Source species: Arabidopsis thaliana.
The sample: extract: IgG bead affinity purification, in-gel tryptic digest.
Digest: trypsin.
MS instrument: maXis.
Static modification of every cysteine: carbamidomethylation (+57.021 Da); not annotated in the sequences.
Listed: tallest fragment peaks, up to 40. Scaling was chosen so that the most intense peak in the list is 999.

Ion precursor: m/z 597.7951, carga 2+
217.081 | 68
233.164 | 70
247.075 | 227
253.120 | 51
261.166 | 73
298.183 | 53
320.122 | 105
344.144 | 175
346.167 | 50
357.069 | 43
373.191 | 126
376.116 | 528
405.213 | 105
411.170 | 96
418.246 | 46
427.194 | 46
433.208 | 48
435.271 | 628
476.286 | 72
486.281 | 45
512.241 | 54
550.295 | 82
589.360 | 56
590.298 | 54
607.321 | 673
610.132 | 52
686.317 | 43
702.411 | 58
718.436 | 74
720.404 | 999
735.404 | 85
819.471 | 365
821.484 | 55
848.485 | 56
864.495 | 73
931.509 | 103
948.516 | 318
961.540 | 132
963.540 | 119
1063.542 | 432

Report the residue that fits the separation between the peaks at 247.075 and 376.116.
The gap equals 129.041 and corresponds to glutamate (E), which has a residue mass of 129.043.

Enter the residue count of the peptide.
10 residues long.

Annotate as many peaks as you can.
y3 +FLR: 435.271
y4 +D: 550.295
y5 +G: 607.321
y6 +I: 720.404
y7 +V: 819.471
y8 +E: 948.516
y9 +D: 1063.542
b2 +MD: 247.075
b3 +E: 376.116
y3-NH3: 418.246
y5-NH3: 590.298
internal GDF: 320.122
internal DEV: 344.144
internal IGDF: 433.208

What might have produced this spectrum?
1. MDEVIGDFLR, probability 99%

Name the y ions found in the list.
y3, y4, y5, y6, y7, y8 and y9.

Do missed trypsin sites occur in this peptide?
There are none.

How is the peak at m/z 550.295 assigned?
Ion: y4. m/z: 550.295. Corresponds to the last 4 residues (DFLR), charge 1+.